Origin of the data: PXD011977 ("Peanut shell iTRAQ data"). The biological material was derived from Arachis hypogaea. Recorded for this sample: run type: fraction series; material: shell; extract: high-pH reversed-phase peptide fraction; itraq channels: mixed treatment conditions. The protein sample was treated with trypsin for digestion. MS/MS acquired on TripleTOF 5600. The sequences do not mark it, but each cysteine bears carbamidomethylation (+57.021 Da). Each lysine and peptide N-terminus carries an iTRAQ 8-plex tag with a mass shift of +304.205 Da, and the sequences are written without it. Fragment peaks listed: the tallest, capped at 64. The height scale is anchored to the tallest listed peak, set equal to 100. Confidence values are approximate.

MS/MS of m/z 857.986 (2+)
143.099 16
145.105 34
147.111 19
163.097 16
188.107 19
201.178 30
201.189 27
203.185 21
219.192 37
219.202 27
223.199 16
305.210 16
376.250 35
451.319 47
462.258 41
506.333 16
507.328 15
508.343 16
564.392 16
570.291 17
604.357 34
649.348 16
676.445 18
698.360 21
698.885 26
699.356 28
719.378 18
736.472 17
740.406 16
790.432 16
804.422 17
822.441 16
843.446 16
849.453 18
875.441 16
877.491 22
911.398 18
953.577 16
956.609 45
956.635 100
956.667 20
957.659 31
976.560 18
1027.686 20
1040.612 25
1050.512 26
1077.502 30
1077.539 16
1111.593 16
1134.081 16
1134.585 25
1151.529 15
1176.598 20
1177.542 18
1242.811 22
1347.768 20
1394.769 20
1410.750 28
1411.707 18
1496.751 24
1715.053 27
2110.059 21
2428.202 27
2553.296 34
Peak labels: 305.210 is cleaved tag, 376.250 is b1+, 451.319 is y1+, 564.392 is y2+, 604.357 is b3+, 719.378 is b4+, 790.432 is b5+, 849.453 is precursor-NH3++, 1050.512 is b7+, 1111.593 is y7+
Candidates:
* ALDDAEMTIK, 0.90
Modified residues: only the fixed ones
Formula: C60[13C]14H127N17[15N]2O24S
Explained intensity: 16%
Cleavages seen: 7 of 9
Neutral mass: 1713.957 Da